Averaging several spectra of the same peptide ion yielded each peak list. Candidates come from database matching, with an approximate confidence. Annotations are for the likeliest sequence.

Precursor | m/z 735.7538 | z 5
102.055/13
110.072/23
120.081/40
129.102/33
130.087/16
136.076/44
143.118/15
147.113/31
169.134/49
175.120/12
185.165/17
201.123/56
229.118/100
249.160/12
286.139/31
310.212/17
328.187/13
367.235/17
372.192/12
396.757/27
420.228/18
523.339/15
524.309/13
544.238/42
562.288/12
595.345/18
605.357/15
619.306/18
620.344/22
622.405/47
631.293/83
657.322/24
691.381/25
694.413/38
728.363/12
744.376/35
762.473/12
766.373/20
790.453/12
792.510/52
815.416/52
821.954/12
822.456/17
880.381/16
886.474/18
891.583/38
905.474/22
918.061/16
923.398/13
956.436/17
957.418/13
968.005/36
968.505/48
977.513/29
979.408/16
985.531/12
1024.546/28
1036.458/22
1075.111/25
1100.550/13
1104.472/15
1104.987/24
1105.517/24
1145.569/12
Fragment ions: y1 = 147.113 | y6 = 562.288 | y7 = 619.306 | y8 = 766.373 | y19²⁺ = 1036.458 | y20²⁺ = 1104.987 | b2 = 229.118 | b3 = 328.187 | b5 = 524.309 | b7 = 694.413 | y1-H2O = 129.102 | y1-NH3 = 130.087 | a2 = 201.123 | internal-PVL = 310.212 | internal-PVLG = 367.235 | imm. E = 102.055 | imm. H = 110.072 | imm. F = 120.081
Rank 1: VEVPVLGIVENMSVHIC(cam)SN(deam)C(cam)GHHEPIFGTGGAEK (55%) / VEVPVLGIVEN(deam)MSVHIC(cam)SNC(cam)GHHEPIFGTGGAEK (35%)
From protein: Iron-sulfur cluster carrier protein (mrp, P0AF08)
Protein positions: 267-300
Species: Escherichia coli

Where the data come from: The sample material stems from Escherichia coli. Tandem mass spectra were obtained by HCD.